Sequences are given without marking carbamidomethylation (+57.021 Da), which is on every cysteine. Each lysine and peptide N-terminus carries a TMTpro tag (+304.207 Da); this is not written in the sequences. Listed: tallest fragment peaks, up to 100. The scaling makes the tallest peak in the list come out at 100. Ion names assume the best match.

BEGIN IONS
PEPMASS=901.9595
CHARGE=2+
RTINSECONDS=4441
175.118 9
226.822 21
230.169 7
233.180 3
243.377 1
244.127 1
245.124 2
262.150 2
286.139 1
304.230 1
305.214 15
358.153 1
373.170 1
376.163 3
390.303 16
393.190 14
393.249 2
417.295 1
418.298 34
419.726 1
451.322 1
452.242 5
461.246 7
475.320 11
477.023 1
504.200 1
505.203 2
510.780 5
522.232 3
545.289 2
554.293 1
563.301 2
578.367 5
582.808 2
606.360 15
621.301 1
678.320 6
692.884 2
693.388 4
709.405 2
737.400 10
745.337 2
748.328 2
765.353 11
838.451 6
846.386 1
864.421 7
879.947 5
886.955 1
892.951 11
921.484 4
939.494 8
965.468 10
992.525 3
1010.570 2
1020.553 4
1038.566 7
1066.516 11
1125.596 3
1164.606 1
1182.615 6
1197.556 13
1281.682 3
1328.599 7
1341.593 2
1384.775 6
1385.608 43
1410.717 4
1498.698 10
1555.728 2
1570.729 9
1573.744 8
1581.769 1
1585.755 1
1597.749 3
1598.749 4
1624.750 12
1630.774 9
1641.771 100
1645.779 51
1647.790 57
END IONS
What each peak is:
y1: 175.12
y2: 262.15
y3: 393.19
y4: 522.23
y5: 621.30
y6: 678.32
y7: 765.35
y8: 864.42
y9: 965.47
y10: 1066.52
y11: 1197.56
y12: 1328.60
y13: 1385.61
b1: 418.30
b2: 475.32
b3: 606.36
b4: 737.40
b5: 838.45
b6: 939.49
b7: 1038.57
b8: 1125.60
b9: 1182.62
b10: 1281.68
b11: 1410.72
y2-NH3: 245.12
y3-NH3: 376.16
y4-NH3: 505.20
y7-NH3: 748.33
b6-H2O: 921.48
b7-H2O: 1020.55
b9-H2O: 1164.61
a1: 390.30
a3: 578.37
a4: 709.41
a7: 1010.57
parent-H2O 2+: 892.95
VSG internal: 244.13
GVE internal: 286.14
SGVE internal: 373.17
intact tag: 305.21
Possible sequences:
1) LGMMTTVSGVEMSR (0.99)
Mods: only the fixed ones | Chemical formula: C68[13C]7H132N18[15N]2O24S3 | Calculated monoisotopic mass: 1801.9061 Da | Bond coverage: 13 of 13 | Observed mass: 1801.904 Da

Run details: Enzymatic digestion was performed using trypsin. Mass spectrometer used: Orbitrap Fusion Lumos.